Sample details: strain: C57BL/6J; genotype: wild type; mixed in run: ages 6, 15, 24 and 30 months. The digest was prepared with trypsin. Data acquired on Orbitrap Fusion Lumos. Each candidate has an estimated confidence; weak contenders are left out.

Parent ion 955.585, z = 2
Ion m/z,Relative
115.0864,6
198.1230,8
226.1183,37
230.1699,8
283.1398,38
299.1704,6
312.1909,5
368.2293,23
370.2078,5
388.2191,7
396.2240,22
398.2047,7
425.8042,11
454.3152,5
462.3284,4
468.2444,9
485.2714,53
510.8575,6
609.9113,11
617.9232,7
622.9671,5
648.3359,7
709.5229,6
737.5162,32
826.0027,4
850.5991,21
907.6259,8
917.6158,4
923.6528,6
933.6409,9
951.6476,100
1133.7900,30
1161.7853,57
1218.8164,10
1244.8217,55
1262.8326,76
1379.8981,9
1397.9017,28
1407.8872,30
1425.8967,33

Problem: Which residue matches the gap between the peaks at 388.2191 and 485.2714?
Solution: Gap: 97.0523 | Match: proline (P) | Residue mass: 97.0528

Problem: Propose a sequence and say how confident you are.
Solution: {"[TMTpro]-K[TMTpro]LTPITYPQGLA": "99%"}

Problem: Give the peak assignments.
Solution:
951.65  b3
1262.83  b6
1161.79  b5
1244.82  b6-18
485.27  y5
283.14  int PQG
226.12  int PQ
1425.90  b7
737.52  b1
1407.89  b7-18
1133.79  a5
1397.90  a7
396.22  int PQGL
850.60  b2
933.64  b3-18
468.24  y5-17
198.12  int PQ-28
648.34  y6
388.22  y4
923.65  a3
709.52  a1
299.17  int QGL
370.21  y4-18
312.19  int LTP
826.00  b9^2

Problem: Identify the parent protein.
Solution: Ras-related C3 botulinum toxin substrate 1 (Rac1, P63001), residues 133 to 144.